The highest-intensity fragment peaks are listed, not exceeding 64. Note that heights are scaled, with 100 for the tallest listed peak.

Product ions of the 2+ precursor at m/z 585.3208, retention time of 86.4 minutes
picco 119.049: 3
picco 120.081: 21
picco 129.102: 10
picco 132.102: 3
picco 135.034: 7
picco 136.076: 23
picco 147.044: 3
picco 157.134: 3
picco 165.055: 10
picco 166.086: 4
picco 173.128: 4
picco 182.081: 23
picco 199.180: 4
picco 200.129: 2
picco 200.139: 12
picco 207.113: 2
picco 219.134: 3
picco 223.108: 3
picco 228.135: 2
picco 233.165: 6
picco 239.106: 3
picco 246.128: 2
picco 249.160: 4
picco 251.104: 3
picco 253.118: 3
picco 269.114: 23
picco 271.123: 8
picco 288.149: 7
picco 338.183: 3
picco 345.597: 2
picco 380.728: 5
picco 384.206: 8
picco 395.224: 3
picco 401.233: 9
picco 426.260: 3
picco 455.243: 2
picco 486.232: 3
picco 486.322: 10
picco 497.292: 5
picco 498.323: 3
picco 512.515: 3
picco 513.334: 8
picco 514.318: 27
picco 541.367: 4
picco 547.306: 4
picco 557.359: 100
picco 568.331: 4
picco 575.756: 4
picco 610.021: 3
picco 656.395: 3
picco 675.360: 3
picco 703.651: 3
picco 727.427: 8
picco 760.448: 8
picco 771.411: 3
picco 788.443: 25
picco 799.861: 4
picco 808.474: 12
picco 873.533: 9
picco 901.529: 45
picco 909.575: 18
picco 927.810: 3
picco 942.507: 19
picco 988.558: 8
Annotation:
  136.076 Imm-Y
  182.081 y1
  200.139 a2
  228.135 b2
  251.104 y2-H2O
  269.114 y2
  338.183 b5 2+
  675.360 b5
  760.448 a6
  771.411 b6-NH3
  788.443 b6
  873.533 a7
  901.529 b7
  942.507 y7
  988.558 b8
Sequence: NLYRQLISY (0.99)
Elemental formula: C54H84N14O15
Monoisotopic mass: 1168.6241 Da
Protein match: DNA replication licensing factor MCM4 (MCM4, P33991)
Location: 221-229
Measured neutral mass: 1168.627 Da
Residues whose order the peaks leave open: N1-L2, Y3-Q5

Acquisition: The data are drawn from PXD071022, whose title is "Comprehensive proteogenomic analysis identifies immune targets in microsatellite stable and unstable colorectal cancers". The sample derives from Homo sapiens. Recorded for this sample: material: primary tumor tissue (colon); clinical group: colorectal adenocarcinoma; extract: HLA class I peptides (W6/32 immunoprecipitation). Measurement was carried out with no protease digestion. Instrument | Orbitrap Ascend.